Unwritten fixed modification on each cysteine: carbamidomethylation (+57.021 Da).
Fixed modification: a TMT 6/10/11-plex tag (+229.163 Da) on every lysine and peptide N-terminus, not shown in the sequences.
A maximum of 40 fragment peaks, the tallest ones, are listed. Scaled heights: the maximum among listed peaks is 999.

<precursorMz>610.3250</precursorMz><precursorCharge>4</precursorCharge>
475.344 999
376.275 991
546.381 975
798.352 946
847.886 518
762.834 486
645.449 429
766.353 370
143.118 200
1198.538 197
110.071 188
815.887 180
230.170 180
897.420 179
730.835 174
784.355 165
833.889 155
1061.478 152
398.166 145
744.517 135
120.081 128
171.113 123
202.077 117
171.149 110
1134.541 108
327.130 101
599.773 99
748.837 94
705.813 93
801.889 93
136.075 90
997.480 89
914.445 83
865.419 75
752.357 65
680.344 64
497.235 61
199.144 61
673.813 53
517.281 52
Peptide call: TEGYSFM[Oxidation]HPDNAVVVAVK
Estimated confidence: 0.99
Molecular formula: C104[13C]8H174N24[15N]2O32S; Theoretical neutral mass: 2437.2717 Da; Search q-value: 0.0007; Precursor neutral mass: 2437.271 Da; Order taken from the database: T1-G3, S5-F6, P9-D10
Ion assignments: {"imm(H)": 110.071, "imm(F)": 120.081, "imm(Y)": 136.075, "int AV-CO": 143.118, "int AV": 171.113, "int VV-CO": 171.149, "int VV": 199.144, "intact tag": 230.170, "int PDN": 327.130, "y(1)": 376.275, "int PDNA": 398.166, "y(2)": 475.344, "int PDNAV": 497.235, "b(3)": 517.281, "y(3)": 546.381, "b(8)++": 599.773, "y(4)": 645.449, "b(4)": 680.344, "b(10)++": 705.813, "y(5)": 744.517, "b(11)++": 762.834, "b(12)++": 798.352, "b(13)++": 847.886, "b(14)++": 897.420, "b(6)": 914.445, "b(7)-CH4SO": 997.480, "b(7)": 1061.478, "b(8)-CH4SO": 1134.541, "b(8)": 1198.538}

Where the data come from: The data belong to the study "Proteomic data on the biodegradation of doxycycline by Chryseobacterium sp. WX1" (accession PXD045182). Biological source: Chryseobacterium sp. P567. The sample: strain: WX1; material: cells; time: 24 h; medium: doxycycline degradation medium. Digest: trypsin. Acquisition details: instrument Orbitrap Exploris 480, fragmentation HCD.